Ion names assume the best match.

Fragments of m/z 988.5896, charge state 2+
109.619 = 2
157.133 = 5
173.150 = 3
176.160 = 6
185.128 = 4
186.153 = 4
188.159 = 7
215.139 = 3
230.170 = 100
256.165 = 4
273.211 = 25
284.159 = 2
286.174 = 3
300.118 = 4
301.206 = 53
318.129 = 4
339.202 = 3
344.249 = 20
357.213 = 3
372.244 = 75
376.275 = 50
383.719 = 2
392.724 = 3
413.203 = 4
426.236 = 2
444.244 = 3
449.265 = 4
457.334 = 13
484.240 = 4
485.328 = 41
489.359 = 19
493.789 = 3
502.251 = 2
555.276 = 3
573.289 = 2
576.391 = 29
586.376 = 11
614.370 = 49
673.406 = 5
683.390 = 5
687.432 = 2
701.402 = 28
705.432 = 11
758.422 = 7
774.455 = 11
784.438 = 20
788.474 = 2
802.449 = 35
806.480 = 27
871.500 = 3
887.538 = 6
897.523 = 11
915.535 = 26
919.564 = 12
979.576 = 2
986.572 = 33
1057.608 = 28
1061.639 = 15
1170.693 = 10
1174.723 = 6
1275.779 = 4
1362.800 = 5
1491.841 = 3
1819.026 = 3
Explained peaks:
* 157.133 = int. AL-CO
* 185.128 = int. AL
* 215.139 = int. TL
* 230.170 = whole tag
* 256.165 = int. LAA
* 273.211 = a1
* 286.174 = int. TLA
* 300.118 = int. EST-H2O
* 301.206 = b1
* 318.129 = int. EST
* 344.249 = a2
* 357.213 = int. TLAA
* 372.244 = b2
* 376.275 = y1
* 457.334 = a3
* 485.328 = b3
* 489.359 = y2
* 576.391 = y3
* 586.376 = a4
* 614.370 = b4
* 673.406 = a5
* 683.390 = b5-H2O
* 701.402 = b5
* 705.432 = y4
* 774.455 = a6
* 784.438 = b6-H2O
* 788.474 = y5-H2O
* 802.449 = b6
* 806.480 = y5
* 887.538 = a7
* 897.523 = b7-H2O
* 915.535 = b7
* 919.564 = y6
* 979.576 = prec-H2O^2
* 986.572 = b8
* 1057.608 = b9
* 1061.639 = y8
* 1170.693 = b10
* 1174.723 = y9
* 1275.779 = y10
* 1362.800 = y11
* 1491.841 = y12
Putative IDs:
1. (tmt)-AALESTLAAITESLK(tmt), 99%
Formula: C82[13C]8H156N18[15N]2O28 | Calculated monoisotopic mass: 1975.1607 Da | Error: +2.0 ppm | Explained intensity: 92% | Bond coverage: 14 of 14 | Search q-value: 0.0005

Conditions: For digestion, trypsin was used. Tandem mass spectra were obtained by HCD.